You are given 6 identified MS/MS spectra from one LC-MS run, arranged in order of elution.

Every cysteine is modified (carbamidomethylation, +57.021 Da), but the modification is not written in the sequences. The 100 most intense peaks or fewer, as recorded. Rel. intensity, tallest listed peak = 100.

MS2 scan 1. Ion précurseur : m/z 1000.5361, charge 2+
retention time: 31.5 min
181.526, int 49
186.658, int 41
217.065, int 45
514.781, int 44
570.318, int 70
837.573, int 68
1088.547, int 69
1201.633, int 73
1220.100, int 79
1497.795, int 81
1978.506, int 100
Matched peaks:
570.318	b5
1088.547	y9
1201.633	y10
1497.795	b13
Candidate: VVDKQTQLTQDQIQEVK
Probability: 0.90
Cleavages seen: 4 of 16
From protein: PiggyBac transposable element-derived protein domain-containing protein (GSPATT00012475001, A0D1N4)
Protein's organism: Paramecium tetraurelia

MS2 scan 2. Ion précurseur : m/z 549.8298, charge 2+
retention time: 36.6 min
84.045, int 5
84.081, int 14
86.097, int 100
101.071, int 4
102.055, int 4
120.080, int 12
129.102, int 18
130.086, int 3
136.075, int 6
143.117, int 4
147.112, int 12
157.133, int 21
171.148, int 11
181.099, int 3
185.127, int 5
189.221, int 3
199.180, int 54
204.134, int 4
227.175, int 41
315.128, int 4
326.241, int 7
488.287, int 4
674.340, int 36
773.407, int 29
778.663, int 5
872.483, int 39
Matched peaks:
84.045	E-18 immonium
84.081	K-17 immonium
86.097	L/I immonium
101.071	Q immonium
102.055	E immonium
129.102	y1-18
130.086	y1-17
147.112	y1
199.180	a2
204.134	y2
227.175	b2
315.128	internal GEQ
326.241	b3
488.287	y5
674.340	y7
773.407	y8
872.483	y9
Candidate: IIVVGEQGVGK
Probability: 0.99
Cleavages seen: 6 of 10
From protein: Chromosome undetermined scaffold_60, whole genome shotgun sequence (drg_B82, Q3SDT4)
Protein's organism: Paramecium tetraurelia

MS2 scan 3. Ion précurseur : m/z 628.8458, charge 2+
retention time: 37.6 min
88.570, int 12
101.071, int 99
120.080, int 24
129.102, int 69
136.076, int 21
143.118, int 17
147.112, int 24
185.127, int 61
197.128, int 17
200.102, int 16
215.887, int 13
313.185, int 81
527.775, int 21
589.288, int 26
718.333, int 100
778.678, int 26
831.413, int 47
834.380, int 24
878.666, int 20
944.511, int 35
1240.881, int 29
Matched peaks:
101.071	Q immonium
129.102	y1-18
147.112	y1
185.127	b2
200.102	internal AQ
313.185	b3
527.775	y9-18^2+
589.288	y5
718.333	y6
831.413	y7
Candidate: LAQLLEQEANK
Probability: 0.99
Cleavages seen: 6 of 10

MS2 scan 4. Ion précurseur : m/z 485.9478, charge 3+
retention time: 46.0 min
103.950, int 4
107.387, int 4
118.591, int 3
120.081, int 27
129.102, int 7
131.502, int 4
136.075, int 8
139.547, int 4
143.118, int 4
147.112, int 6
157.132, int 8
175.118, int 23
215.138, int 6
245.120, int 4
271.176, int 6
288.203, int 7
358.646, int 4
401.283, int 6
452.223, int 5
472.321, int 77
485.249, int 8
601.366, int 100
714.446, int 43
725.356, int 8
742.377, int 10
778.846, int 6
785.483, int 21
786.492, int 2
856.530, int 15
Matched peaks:
120.081	b2-18^2+
175.118	y1
271.176	y2-17
288.203	y2
401.283	y3
472.321	y4
601.366	y5
714.446	y6
725.356	b8-17
742.377	b8
785.483	y7
786.492	y7 iso1
856.530	y8
Candidate: QKGQSAAALEAILR
Probability: 0.99
Cleavages seen: 8 of 13

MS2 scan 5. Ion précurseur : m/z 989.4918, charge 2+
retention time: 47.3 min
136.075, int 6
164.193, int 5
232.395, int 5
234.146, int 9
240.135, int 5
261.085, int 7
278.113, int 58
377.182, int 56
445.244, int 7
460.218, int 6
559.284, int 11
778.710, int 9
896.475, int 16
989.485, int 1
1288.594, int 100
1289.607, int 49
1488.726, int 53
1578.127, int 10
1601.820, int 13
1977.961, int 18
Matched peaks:
136.075	Y immonium
234.146	y2
261.085	b2-17
278.113	b2
377.182	b3
559.284	b5-18
1288.594	y11
1289.607	y11 iso1
1488.726	y13
1601.820	y14
Candidate: YNVISLPDNEKIQDDSK
Probability: 0.90
Cleavages seen: 5 of 16
From protein: BDBT FKBP like N-terminal domain-containing protein (GSPATT00002579001, A0DQ62)
Protein's organism: Paramecium tetraurelia

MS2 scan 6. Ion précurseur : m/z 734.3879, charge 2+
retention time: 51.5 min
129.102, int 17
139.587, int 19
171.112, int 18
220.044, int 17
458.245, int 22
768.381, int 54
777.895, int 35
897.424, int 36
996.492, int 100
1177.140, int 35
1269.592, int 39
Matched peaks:
129.102	y1-18
171.112	b2
768.381	y7
897.424	y8
996.492	y9
Candidate: IGSTLVESATQFSK
Probability: 0.90
Cleavages seen: 4 of 13

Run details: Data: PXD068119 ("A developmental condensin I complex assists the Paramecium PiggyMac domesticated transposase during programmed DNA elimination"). In terms of species, the sample is from Paramecium tetraurelia. Digestion was done with trypsin. Measurements were performed with timsTOF Pro 2 as the instrument.